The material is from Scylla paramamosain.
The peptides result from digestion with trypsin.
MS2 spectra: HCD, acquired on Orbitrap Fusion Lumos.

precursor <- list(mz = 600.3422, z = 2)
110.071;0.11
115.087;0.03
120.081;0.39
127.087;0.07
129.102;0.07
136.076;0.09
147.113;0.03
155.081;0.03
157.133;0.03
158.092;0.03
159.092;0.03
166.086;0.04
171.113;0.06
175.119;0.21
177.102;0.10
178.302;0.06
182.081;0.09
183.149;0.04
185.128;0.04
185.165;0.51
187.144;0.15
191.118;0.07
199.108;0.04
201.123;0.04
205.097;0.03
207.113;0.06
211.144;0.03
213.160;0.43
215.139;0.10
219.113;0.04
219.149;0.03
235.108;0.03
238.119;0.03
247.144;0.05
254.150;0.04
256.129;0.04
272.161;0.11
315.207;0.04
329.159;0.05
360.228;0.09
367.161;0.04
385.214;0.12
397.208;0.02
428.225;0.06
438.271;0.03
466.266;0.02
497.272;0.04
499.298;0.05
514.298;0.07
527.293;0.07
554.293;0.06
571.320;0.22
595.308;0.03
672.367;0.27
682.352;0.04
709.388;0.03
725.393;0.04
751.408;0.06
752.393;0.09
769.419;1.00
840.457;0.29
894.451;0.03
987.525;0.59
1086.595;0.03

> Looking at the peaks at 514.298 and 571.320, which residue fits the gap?
Gap of 57.022 observed, consistent with residue mass 57.021 for glycine (G).

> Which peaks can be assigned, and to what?
y1 +R at 175.12, y4 +PLE at 514.30, y5 +G at 571.32, y6 +T at 672.37, y7 +P at 769.42, y7^2+ at 385.21, y8 +A at 840.46, y9 +F at 987.53, y10 +V at 1086.60, b2 +LV at 213.16, b3 +F at 360.23, y1-NH3 at 158.09, y4-NH3 at 497.27, y5-NH3 at 554.29, y7-H2O at 751.41, y7-NH3 at 752.39, a2 at 185.17, int GP-CO at 127.09, int GP at 155.08, int PT-CO at 171.11, int PL-CO at 183.15, int FA-CO at 191.12, int PT at 199.11, int PL at 211.14, int FA at 219.11, int VF-CO at 219.15, int PTG-H2O at 238.12, int VF at 247.14, int PTG at 256.13, int GPLE at 397.21, int PTGPL at 466.27, int PTGPLE at 595.31, immonium F at 120.08

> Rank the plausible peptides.
* LVFAPTGPLER (almost certain)

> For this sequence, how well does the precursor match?
Theoretical m/z = 600.3428, thus error = -1.0 ppm.

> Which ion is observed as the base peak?
That's y7 at m/z 769.419, in other words the last 7 residues (PTGPLER), charge 1+.

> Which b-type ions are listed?
b2 and b3.

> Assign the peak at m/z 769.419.
It is y7 at m/z 769.419: the last 7 residues (PTGPLER), charge 1+.